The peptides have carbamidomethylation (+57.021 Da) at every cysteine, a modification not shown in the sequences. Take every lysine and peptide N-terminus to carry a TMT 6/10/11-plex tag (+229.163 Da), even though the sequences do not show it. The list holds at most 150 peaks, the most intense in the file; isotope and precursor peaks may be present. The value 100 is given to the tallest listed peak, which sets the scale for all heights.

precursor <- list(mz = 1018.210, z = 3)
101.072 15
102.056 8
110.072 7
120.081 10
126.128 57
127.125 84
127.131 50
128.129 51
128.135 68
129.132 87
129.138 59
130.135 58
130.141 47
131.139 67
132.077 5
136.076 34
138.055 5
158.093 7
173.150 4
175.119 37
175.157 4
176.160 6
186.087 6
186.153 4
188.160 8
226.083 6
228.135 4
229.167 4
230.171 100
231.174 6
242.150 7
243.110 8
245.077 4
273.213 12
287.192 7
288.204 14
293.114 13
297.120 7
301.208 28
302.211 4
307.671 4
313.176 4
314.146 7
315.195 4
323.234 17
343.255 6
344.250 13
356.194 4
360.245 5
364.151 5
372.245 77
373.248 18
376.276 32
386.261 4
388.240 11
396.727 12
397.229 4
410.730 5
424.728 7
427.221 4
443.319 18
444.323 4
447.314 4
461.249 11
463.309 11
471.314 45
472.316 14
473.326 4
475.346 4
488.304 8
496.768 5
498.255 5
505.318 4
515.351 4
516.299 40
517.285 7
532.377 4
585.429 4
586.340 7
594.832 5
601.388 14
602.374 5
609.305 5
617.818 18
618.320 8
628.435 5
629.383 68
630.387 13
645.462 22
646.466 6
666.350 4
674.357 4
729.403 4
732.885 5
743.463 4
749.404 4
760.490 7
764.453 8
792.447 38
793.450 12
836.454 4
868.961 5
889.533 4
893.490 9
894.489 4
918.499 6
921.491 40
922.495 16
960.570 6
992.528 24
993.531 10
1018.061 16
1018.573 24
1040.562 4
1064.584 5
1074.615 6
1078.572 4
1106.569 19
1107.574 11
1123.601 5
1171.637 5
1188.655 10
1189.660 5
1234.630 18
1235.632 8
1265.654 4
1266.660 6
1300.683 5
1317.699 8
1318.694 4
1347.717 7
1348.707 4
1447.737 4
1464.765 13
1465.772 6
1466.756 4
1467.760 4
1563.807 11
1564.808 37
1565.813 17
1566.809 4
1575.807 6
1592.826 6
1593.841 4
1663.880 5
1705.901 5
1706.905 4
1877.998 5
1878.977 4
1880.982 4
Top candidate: GTQLYEANQLLQFENNAEDLKR, 99%
Chemical formula: C128[13C]8H216N34[15N]2O43; Bonds covered: 21 of 21; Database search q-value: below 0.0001; Organism: Mus musculus
What each peak is: 101.07 immonium Q | 102.06 immonium E | 120.08 immonium F | 126.13 reporter ion | 127.13 reporter ion | 127.13 reporter ion | 128.13 reporter ion | 128.14 reporter ion | 129.13 reporter ion | 129.14 reporter ion | 130.14 reporter ion | 130.14 reporter ion | 131.14 reporter ion | 136.08 immonium Y | 158.09 y(1)-NH3 | 175.12 y(1) | 186.09 int. AN | 230.17 cleaved tag | 231.17 cleaved tag M+1 | 242.15 int. QL | 243.11 int. NQ | 245.08 int. ED | 287.19 b(1) | 293.11 int. YE | 314.15 int. ANQ | 323.23 y(3)²⁺ | 356.19 int. NQL | 360.25 a(2) | 364.15 int. YEA | 388.24 b(2) | 488.30 a(3) | 515.35 y(2)-NH3 | 516.30 b(3) | 532.38 y(2) | 594.83 y(8)²⁺ | 601.39 a(4) | 628.44 y(3)-NH3 | 629.38 b(4) | 630.39 b(4) M+1 | 645.46 y(3) | 646.47 y(3) M+1 | 732.89 y(10)²⁺ | 743.46 y(4)-NH3 | 760.49 y(4) | 764.45 a(5) | 792.45 b(5) | 793.45 b(5) M+1 | 889.53 y(5) | 893.49 a(6) | 894.49 a(6) M+1 | 921.49 b(6) | 922.50 b(6) M+1 | 960.57 y(6) | 992.53 b(7) | 993.53 b(7) M+1 | 1074.62 y(7) | 1078.57 a(8) | 1106.57 b(8) | 1107.57 b(8) M+1 | 1171.64 y(8)-NH3 | 1188.66 y(8) | 1189.66 y(8) M+1 | 1234.63 b(9) | 1235.63 b(9) M+1 | 1300.68 y(9)-NH3 | 1317.70 y(9) | 1318.69 y(9) M+1 | 1347.72 b(10) | 1447.74 y(10)-NH3 | 1464.77 y(10) | 1465.77 y(10) M+1 | 1575.81 y(11)-NH3 | 1592.83 y(11) | 1593.84 y(11) M+1 | 1705.90 y(12) | 1706.91 y(12) M+1

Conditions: Sample species: Mus musculus. Conditions of this sample: material: skeletal muscle. Proteolysis was carried out with trypsin. Measurements were performed with Q Exactive HF as the instrument.